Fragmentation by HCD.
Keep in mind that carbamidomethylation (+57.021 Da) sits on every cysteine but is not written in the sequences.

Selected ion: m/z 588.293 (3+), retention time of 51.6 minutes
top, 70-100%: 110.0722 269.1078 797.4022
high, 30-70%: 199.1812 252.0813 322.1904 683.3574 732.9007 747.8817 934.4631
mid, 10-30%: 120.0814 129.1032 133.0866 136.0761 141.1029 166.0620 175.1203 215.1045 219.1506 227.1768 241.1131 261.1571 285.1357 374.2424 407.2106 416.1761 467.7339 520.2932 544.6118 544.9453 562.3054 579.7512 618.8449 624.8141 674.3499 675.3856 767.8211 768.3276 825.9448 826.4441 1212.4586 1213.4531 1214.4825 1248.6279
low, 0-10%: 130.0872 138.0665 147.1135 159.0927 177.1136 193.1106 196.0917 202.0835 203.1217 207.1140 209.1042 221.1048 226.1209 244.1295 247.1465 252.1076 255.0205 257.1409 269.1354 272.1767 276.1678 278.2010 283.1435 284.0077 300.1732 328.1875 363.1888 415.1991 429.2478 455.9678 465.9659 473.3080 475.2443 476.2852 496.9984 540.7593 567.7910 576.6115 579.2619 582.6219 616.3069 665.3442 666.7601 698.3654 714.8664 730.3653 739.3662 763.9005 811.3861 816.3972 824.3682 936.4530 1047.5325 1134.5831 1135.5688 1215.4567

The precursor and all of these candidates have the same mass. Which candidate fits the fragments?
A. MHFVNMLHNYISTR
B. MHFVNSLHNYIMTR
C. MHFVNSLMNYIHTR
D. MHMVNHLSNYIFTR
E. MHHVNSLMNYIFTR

Option B, MHFVNSLHNYIMTR.

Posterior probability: 0.99
Marked peaks: b2 = 269.1078 | Imm-H = 110.0722 | y6 = 797.4022 | y12^2+ = 747.8817 | y7 = 934.4631 | y5 = 683.3574 | b3 = 416.1761 | y7^2+ = 467.7339 | y4 = 520.2932 | y3 = 407.2106 | a2 = 241.1131 | Imm-Y = 136.0761 | Imm-F = 120.0814 | y10^2+ = 624.8141 | y11^2+ = 674.3499 | y10 = 1248.6279 | y13^3+ = 544.6118 | internal-FV-CO = 219.1506 | y1 = 175.1203 | internal-HF = 285.1357 | y9^2+ = 567.7910 | internal-HF-CO = 257.1409 | y5-H2O = 665.3442 | y12-NH3^2+ = 739.3662 | y9 = 1134.5831 | y10-NH3^2+ = 616.3069 | b7-H2O = 811.3861 | y8 = 1047.5325 | internal-FV = 247.1465 | b9^2+ = 540.7593 | p-NH3^3+ = 582.6219 | internal-NS = 202.0835 | y2 = 276.1678